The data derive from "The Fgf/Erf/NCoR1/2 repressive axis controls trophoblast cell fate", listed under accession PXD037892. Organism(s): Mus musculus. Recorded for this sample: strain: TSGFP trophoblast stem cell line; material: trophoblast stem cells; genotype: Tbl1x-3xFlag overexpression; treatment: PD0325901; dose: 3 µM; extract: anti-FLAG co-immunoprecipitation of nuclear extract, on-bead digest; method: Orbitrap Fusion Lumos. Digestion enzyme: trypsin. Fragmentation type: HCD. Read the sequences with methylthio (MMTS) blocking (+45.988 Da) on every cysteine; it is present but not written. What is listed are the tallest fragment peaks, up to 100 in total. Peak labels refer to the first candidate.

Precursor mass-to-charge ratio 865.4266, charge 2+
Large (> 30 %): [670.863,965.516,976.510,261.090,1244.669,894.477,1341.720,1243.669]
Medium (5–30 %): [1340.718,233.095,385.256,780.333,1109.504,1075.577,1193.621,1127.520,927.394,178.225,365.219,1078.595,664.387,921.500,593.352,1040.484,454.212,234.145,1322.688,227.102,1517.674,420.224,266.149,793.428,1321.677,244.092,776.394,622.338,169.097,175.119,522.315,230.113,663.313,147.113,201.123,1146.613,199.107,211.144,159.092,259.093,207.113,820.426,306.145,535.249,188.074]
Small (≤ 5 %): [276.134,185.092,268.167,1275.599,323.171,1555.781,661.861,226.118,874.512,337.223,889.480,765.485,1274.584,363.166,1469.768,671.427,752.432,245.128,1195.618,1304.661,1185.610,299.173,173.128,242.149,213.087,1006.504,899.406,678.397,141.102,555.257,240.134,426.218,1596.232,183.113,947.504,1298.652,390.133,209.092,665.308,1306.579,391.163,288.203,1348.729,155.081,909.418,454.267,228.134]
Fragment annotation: {"y1": 147.11, "immonium W": 159.09, "a2": 233.10, "y2": 234.15, "b2": 261.09, "internal PPA": 266.15, "internal PAV": 268.17, "internal PPAV": 365.22, "b3": 390.13, "y3": 420.22, "y4": 535.25, "y11^2": 622.34, "y12-18^2": 661.86, "y5": 663.31, "y12^2": 670.86, "y6": 776.39, "y7": 889.48, "y8": 976.51, "y9": 1075.58, "y10": 1146.61, "y11": 1243.67, "y11+i": 1244.67, "y12": 1340.72, "y12+i": 1341.72, "y13": 1469.77}
Ranking:
- MEEPPAVSLLQDWSK (confidence 99%)
Modifications: none
Explained intensity: 43%
Bond coverage: 13 of 14
Protein match: Spindlin interactor and repressor of chromatin-binding protein (Spindoc, Q05AH6)
Residues: 330-344